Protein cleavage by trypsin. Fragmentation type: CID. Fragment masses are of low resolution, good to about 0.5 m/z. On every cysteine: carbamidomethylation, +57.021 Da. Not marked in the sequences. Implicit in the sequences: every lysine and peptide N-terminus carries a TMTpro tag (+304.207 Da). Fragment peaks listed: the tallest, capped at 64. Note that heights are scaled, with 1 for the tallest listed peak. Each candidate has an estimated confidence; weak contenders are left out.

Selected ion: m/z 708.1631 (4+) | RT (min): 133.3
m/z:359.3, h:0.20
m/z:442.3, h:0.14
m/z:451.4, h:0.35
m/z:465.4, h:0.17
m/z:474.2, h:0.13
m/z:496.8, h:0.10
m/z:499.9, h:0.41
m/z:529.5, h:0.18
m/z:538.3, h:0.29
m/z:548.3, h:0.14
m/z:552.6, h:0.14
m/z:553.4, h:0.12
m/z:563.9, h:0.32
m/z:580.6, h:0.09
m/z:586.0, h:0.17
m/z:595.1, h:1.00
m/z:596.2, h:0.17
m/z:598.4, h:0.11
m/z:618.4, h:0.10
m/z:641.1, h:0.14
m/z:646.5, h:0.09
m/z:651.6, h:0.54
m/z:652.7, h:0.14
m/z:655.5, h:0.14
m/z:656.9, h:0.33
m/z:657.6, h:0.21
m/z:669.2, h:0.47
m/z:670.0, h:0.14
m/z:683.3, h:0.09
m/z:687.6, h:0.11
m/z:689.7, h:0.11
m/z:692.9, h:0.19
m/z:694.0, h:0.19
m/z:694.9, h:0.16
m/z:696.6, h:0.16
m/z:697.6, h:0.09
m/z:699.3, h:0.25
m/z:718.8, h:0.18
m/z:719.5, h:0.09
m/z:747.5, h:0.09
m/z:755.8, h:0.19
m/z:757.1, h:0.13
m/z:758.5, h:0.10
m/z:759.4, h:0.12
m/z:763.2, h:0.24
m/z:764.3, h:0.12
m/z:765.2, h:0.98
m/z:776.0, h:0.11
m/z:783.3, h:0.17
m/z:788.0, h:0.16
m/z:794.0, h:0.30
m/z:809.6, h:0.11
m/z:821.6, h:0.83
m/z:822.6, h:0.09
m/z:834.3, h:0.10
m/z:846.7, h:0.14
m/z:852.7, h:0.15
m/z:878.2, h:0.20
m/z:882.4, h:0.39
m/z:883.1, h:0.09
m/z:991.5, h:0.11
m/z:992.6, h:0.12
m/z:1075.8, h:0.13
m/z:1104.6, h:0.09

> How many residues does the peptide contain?
16 amino acid residues.

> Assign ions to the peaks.
451.4,y1
499.9,y3 2+
563.9,y4 2+
656.9,y5 2+
765.2,y7 2+
821.6,y8 2+
878.2,y9 2+
992.6,y11 2+
646.5,b3
846.7,b5
1075.8,b7
595.1,b8 2+
651.6,b9 2+
759.4,b11 2+
852.7,b12 2+
618.4,a3
586.0,b8-H2O 2+ or y9 3+

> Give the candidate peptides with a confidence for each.
VLEAETQILTDWQDKK
Reliability: near certain
Alternative assignments: none in contention

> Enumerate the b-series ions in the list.
b3, b5, b7, b8, b9, b11 and b12.